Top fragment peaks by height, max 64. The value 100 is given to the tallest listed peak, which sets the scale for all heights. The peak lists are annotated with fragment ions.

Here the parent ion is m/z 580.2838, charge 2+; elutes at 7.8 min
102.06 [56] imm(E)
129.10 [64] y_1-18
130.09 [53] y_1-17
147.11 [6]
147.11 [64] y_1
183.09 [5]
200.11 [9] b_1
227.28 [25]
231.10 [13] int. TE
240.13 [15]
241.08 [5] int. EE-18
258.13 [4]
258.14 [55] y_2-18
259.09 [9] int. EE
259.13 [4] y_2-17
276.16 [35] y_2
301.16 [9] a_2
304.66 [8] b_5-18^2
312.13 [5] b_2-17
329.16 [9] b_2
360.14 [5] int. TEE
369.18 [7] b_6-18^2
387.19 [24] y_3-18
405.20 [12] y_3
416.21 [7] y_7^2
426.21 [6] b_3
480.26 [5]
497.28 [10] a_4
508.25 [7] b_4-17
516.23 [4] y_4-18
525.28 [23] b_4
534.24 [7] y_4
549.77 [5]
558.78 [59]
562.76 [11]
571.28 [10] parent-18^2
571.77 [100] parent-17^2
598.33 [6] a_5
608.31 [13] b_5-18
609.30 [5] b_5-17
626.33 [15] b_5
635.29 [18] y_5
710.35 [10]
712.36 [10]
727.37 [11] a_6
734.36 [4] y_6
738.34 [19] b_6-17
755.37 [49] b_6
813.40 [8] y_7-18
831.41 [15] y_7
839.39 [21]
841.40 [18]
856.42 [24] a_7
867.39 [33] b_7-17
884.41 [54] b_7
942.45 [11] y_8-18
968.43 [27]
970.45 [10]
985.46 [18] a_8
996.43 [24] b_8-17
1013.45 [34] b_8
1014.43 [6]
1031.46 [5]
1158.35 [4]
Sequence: [Carbamyl]-REPVTEEEK, 90%
Modifications: carbamylation on the N-terminus
Formula: C47H78N14O20
Precursor mass error: +1.2 ppm
Backbone bonds with an ion: 8 of 8
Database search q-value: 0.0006
Measured neutral mass: 1158.553 Da

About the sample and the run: For digestion, trypsin was used. Fragmentation by HCD.